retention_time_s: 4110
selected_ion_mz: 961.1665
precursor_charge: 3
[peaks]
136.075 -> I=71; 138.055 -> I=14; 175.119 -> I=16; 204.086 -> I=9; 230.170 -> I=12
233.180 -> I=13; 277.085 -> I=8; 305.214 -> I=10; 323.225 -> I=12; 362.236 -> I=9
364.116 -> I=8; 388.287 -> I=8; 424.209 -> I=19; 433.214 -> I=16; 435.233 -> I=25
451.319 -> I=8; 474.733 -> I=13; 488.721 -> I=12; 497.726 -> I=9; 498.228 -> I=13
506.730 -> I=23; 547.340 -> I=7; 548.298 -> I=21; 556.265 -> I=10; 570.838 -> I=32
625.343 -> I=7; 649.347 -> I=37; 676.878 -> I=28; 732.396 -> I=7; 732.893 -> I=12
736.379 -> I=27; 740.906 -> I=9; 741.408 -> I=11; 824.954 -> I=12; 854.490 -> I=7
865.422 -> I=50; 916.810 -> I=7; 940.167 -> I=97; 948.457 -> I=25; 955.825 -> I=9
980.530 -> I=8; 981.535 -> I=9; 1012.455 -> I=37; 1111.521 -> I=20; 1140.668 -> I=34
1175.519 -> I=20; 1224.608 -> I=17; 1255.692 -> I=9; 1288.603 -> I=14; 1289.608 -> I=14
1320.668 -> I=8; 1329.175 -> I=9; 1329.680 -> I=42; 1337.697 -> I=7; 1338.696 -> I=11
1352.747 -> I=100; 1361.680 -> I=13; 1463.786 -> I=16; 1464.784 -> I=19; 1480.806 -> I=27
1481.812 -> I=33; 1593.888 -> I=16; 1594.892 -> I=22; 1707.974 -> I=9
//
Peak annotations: y1 = 175.119, y3 = 435.233, y7 = 1140.668, y7(2+) = 570.838, y8 = 1255.692, y9 = 1352.747, y9(2+) = 676.878, y10 = 1480.806, y10(2+) = 740.906, y11 = 1593.888, b1 = 362.236, b3 = 548.298, b4 = 649.347, b5 = 736.379, b6 = 865.422, b7 = 1012.455, b8 = 1175.519, b9 = 1288.603, y10-NH3 = 1463.786, y10-NH3(2+) = 732.396, b7-CH4SO = 948.457, b8-CH4SO = 1111.521, b9-CH4SO = 1224.608, b10-CH4SO = 1337.697, EM[+15.9949] internal = 277.085, SEM[+15.9949] internal = 364.116, Y immonium = 136.075, tag ion = 305.214, y10-NH3(2+) isotope = 732.893, y10(2+) isotope = 741.408, b9 isotope = 1289.608, b10-CH4SO isotope = 1338.696, y10-NH3 isotope = 1464.784, y10 isotope = 1481.812, y11 isotope = 1594.892
Peptide candidates:
- [+304.2071]-GGETSEM[+15.9949]YLIQPDSSVK[+304.2071]PYR (confidence 0.99)
Calculated mass: 2880.4825 Da
Precursor mass error: -1.7 ppm
Share of listed intensity explained: 65%
Backbone bonds with an ion: 14 of 19
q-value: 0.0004
Species: Homo sapiens
Measured neutral mass: 2880.478 Da

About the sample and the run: Taxonomy: Homo sapiens. Proteins were digested with trypsin. The instrument in this experiment was Orbitrap Exploris 480; ions were fragmented by HCD.